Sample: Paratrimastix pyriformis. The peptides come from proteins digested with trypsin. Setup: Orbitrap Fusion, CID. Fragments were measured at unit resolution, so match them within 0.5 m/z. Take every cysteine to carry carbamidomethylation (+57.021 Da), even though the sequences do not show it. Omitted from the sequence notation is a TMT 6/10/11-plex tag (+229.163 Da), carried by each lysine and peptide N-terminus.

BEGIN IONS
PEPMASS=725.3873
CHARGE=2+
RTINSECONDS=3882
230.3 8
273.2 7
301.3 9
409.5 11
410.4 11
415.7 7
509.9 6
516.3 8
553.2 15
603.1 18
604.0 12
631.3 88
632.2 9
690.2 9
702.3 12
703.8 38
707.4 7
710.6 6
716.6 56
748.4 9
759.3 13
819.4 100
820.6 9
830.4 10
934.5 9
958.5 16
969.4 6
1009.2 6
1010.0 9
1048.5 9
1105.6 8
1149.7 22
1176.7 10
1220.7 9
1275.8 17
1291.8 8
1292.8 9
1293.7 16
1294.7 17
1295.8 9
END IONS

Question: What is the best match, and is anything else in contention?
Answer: ATNDAGAQFAVR [secure]

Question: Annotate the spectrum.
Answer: 273.2 (a1), 301.3 (b1), 410.4 (y8^2), 516.3 (b3), 631.3 (b4), 632.2 (b4 13C), 702.3 (b5), 716.6 (p-H2O^2), 748.4 (y7), 759.3 (b6), 819.4 (y8), 830.4 (b7), 934.5 (y9), 958.5 (b8), 1048.5 (y10), 1105.6 (b9), 1149.7 (y11), 1176.7 (b10), 1275.8 (b11)

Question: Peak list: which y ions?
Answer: y7, y8, y9, y10 and y11.